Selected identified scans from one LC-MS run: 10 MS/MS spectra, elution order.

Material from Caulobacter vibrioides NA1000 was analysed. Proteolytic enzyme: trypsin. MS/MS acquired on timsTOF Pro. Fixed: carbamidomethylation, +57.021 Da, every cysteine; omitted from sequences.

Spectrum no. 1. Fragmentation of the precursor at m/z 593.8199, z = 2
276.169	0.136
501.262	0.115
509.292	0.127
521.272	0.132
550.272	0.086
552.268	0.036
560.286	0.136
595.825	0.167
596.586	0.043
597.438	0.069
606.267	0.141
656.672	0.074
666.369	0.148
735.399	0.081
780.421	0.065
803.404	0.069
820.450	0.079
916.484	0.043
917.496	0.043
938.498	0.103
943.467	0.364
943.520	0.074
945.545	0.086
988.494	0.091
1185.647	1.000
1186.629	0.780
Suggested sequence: RNPGAAVNYPK - 90%
Cleavages seen: 4 of 10
Assigned peaks: y4 521.272; b6-NH3 550.272; b7 666.369; b8 780.421; y9 916.484; b9 943.467; precursor 1186.629

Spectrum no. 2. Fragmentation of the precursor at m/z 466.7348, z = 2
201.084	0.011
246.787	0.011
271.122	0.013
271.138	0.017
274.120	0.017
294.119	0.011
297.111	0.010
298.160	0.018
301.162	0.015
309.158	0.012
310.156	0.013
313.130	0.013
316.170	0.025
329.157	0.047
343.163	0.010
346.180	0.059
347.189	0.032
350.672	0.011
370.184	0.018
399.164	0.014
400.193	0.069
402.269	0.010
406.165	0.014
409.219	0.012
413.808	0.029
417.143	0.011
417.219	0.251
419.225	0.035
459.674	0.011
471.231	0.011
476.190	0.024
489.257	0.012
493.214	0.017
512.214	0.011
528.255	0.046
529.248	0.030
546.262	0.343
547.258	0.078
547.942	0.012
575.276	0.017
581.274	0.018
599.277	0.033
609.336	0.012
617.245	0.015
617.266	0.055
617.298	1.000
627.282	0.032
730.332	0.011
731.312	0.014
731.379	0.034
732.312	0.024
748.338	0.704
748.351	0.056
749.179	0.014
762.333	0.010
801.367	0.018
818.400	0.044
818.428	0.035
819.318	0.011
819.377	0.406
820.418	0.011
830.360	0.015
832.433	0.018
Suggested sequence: LAMAEAGNR - 99%
Cleavages seen: 6 of 8
Assigned peaks: int(AMA) 274.120; b3-H2O 298.160; b3 316.170; y3-NH3 329.157; y3 346.180; y4-NH3 400.193; y4 417.219; y5-H2O 528.255; y5 546.262; y6 617.298; y7-H2O 730.332; y7-NH3 731.312; y7 748.338; y8-H2O 801.367; y8 819.377

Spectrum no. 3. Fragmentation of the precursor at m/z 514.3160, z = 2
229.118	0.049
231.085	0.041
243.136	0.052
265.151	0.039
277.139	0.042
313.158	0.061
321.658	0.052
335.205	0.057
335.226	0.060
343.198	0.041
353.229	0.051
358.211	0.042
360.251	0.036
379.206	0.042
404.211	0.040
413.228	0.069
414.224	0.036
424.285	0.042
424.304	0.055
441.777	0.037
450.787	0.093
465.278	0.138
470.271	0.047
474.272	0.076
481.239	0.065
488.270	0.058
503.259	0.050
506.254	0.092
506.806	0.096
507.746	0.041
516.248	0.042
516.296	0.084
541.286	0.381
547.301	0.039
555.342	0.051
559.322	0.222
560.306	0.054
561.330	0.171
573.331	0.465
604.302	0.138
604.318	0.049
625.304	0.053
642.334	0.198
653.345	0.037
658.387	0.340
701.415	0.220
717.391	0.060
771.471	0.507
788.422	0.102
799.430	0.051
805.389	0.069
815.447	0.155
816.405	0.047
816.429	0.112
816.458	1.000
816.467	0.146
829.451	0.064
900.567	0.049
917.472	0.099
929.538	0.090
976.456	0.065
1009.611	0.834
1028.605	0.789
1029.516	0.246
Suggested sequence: QKLVAEALR - 90%
Cleavages seen: 4 of 8
Assigned peaks: b6^2 335.205; y8-NH3^2 441.777; y4-H2O 470.271; y5 559.322; y6 658.387; y7 771.471

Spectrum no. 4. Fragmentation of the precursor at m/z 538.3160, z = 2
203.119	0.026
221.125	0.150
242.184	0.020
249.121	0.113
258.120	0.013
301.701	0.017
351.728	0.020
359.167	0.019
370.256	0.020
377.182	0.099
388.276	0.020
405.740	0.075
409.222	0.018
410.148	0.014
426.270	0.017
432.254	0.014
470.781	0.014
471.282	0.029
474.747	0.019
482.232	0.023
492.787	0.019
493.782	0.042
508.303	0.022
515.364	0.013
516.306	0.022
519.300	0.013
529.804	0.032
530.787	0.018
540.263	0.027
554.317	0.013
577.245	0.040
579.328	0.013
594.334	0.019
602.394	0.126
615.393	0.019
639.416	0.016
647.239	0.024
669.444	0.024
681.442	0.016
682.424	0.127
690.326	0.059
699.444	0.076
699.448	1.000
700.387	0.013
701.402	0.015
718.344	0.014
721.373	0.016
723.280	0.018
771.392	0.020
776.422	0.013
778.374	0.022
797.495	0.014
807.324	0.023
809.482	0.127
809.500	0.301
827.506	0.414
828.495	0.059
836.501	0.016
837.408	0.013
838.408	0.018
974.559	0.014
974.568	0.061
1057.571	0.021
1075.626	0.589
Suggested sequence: TFQPSKLVR - 99%
Cleavages seen: 5 of 8
Assigned peaks: a2 221.125; int(KL) 242.184; b2 249.121; y5^2 301.701; b3-H2O 359.167; b3 377.182; y7-NH3^2 405.740; int(PSKL) 426.270; y4 515.364; precursor-NH3^2 529.804; y5 602.394; y6-H2O 681.442; y6-NH3 682.424; y6 699.448; y7-H2O 809.500; y7 827.506; y8 974.568; precursor 1075.626

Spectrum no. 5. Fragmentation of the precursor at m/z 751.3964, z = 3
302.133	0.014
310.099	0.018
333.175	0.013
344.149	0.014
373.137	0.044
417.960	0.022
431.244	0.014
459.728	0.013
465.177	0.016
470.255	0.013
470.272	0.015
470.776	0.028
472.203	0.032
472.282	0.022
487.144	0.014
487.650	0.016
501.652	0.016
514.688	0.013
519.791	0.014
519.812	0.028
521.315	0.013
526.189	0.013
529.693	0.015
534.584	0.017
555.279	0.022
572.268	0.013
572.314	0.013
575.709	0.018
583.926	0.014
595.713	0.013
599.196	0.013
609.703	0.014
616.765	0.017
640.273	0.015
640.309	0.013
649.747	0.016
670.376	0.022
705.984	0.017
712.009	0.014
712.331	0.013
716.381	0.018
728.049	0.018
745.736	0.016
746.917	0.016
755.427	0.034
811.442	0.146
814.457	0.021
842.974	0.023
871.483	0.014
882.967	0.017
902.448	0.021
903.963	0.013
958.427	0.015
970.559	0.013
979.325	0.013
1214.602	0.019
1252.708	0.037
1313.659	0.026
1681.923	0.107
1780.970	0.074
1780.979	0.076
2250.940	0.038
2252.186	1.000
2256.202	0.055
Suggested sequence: AGDEVVTAEKVDVKPGNASPLR - 90%
Cleavages seen: 10 of 21
Assigned peaks: int(TAE) 302.133; b4 373.137; y9^2 470.272; b5 472.203; y4 472.282; y10^2 519.812; y19^3 670.376; precursor-NH3^3 745.736; y14-NH3^2 746.917; y14^2 755.427; y8 811.442; b12 1214.602; y12 1252.708; b13 1313.659; y16 1681.923; y17 1780.979; precursor 2252.186

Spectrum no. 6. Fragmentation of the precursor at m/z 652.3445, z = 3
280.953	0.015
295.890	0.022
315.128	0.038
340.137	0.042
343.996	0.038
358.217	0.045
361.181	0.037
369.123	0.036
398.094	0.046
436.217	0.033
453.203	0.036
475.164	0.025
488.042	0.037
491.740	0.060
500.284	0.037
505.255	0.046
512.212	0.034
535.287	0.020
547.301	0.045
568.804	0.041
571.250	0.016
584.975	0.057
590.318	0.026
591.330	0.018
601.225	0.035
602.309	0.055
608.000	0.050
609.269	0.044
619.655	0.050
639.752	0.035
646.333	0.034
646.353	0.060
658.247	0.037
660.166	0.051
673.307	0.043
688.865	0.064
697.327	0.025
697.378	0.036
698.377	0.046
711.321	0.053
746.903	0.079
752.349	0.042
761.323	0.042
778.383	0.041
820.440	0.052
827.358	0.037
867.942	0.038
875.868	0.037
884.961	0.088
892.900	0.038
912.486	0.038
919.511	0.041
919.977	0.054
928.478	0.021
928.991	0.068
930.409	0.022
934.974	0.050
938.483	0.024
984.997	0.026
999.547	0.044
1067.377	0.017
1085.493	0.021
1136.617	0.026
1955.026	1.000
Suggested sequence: VSEFVEKHPDESVAILR - 90%
Cleavages seen: 7 of 16
Assigned peaks: y9^2 500.284; y14^3 547.301; y10^2 568.804; precursor-H2O^3 646.333; b6-H2O 673.307; y12-NH3^2 688.865; y12^2 697.378; y13^2 746.903; y14^2 820.440; y15^2 884.961; y16-NH3^2 919.977; y16^2 928.478; b8-H2O 938.483; y9 999.547; y10 1136.617; precursor 1955.026

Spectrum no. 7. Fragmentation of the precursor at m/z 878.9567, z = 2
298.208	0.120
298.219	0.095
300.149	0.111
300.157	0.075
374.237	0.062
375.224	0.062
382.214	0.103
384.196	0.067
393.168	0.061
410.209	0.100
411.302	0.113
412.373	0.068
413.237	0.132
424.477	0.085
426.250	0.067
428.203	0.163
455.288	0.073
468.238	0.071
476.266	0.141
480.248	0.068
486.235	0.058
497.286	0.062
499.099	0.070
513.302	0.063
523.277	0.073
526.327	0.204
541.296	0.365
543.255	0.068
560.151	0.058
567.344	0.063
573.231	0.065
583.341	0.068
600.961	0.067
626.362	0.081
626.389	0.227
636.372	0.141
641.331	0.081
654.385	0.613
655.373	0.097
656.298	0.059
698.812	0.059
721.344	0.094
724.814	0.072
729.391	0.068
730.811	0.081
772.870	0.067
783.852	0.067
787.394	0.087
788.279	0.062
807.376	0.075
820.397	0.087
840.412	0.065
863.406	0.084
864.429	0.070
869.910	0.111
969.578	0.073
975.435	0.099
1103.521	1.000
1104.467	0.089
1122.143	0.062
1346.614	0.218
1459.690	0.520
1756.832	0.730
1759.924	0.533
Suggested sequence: ALILDGAPDAASGELTDK - 90%
Cleavages seen: 7 of 17
Assigned peaks: b3 298.208; int(GEL) 300.157; b4 411.302; int(LILD) 455.288; y4 476.266; b5 526.327; y11-H2O^2 543.255; b6 583.341; a7 626.389; b7-H2O 636.372; b7 654.385; y15-H2O^2 721.344; y8 820.397; y11 1103.521; y14 1346.614; y15 1459.690

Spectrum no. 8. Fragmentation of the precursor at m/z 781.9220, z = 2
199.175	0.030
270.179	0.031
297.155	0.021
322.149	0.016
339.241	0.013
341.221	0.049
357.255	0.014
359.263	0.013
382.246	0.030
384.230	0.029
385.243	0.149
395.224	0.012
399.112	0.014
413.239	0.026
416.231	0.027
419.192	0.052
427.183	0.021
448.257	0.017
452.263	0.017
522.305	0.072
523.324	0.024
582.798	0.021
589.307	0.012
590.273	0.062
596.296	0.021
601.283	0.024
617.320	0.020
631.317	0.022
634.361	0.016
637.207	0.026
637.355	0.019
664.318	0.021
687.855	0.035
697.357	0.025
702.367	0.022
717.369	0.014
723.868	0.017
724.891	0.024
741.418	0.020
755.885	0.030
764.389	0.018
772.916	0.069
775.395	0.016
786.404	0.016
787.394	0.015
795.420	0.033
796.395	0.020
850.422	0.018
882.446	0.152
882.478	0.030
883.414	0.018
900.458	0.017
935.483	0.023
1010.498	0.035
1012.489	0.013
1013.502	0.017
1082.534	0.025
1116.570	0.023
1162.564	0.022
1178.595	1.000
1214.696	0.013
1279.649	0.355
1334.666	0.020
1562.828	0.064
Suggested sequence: AVLTPAQSSWAYLR - 90%
Cleavages seen: 6 of 13
Assigned peaks: int(PAQ) 297.155; b4 385.243; y4 522.305; y11-H2O^2 631.317; y12-H2O^2 687.855; precursor-H2O^2 772.916; y6 795.420; y7 882.446; y8 1010.498; y10 1178.595; y11 1279.649; precursor 1562.828

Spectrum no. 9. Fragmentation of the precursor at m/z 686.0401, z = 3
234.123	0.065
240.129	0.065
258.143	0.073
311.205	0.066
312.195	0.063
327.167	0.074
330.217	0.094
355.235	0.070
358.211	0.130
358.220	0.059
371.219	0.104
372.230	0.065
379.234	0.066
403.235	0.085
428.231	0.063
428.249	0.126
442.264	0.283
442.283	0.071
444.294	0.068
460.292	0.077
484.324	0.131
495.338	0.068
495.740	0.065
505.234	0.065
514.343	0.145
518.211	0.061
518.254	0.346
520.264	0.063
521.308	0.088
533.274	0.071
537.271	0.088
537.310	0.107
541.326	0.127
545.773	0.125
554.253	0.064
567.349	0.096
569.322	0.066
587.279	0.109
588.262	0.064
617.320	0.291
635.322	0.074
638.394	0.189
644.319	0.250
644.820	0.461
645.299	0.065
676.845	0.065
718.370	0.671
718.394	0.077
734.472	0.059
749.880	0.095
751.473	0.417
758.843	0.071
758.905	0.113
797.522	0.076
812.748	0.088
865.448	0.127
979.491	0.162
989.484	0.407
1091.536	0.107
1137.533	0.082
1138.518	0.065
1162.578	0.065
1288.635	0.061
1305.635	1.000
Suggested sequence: VSGLLAPIPAASNFTVDGQAK - 98%
Cleavages seen: 10 of 20
Assigned peaks: int(SGL) 258.143; int(PAAS) 327.167; int(GLLA) 355.235; int(APIP) 379.234; y4 403.235; y5 518.254; b6 541.326; y6 617.320; b7 638.394; y13-H2O^2 644.319; y13-NH3^2 644.820; y7 718.370; y15-NH3^2 749.880; b8 751.473; y8 865.448; y9 979.491; y11 1137.533; y13-NH3 1288.635; y13 1305.635

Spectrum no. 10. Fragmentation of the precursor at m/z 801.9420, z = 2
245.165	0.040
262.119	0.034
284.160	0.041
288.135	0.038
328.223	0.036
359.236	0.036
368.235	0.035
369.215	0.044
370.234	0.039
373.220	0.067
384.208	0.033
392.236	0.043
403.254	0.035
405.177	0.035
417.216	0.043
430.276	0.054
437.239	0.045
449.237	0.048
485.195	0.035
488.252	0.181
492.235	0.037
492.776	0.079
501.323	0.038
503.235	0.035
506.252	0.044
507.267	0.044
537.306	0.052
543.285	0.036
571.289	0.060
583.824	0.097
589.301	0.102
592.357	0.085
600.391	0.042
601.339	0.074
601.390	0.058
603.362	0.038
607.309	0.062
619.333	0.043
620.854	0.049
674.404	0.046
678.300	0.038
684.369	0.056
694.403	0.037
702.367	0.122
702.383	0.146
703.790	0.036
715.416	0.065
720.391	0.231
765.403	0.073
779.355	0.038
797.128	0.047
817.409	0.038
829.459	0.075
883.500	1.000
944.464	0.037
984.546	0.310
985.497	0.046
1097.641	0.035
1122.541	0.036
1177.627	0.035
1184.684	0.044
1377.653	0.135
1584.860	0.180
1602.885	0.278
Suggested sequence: LASFSLTPADVAAAIR - 99%
Cleavages seen: 9 of 15
Assigned peaks: y3 359.236; y4 430.276; int(FSLT) 449.237; b5-H2O 488.252; y10^2 492.776; y5 501.323; b5 506.252; y12-H2O^2 583.824; y6 600.391; b6-H2O 601.339; b6 619.333; b7-H2O 702.383; y7 715.416; b7 720.391; y9 883.500; y10 984.546; b10-H2O 985.497; y11 1097.641; y12 1184.684; precursor 1602.885